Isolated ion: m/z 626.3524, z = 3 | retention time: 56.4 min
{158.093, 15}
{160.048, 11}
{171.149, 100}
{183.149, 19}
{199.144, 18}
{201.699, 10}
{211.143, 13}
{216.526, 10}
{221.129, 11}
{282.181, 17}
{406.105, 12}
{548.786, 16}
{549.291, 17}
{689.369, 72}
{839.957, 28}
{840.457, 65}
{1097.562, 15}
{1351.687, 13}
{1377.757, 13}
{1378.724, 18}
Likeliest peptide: VVSTLPIAH(+57.02)QDWLRGK
Conf.: 0.20
Runners-up: VVSTLPIAHQD(+57.02)WLRGK [0.15]
Positional isomers that this scan does not fully resolve.
Observed mass: 1876.035 Da
Ion assignments (best match):
mz,ion
171.149,a_2
183.149,internal-LP-CO
199.144,b_2
211.143,internal-LP
282.181,internal-PIA
548.786,y_8++
549.291,y_8++ M+1
689.369,y_11++
839.957,y_14++
1377.757,y_11

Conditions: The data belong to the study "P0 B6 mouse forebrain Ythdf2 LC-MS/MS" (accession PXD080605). Sample details: organism: Mus musculus; strain: C57BL/6; material: forebrain; time: postnatal day 0; genotype: wild type; treatment: IgG control pull-down; extract: co-immunoprecipitation, in-gel digest. Protein cleavage by trypsin. The spectra come from Q Exactive Plus, and fragmentation was by HCD.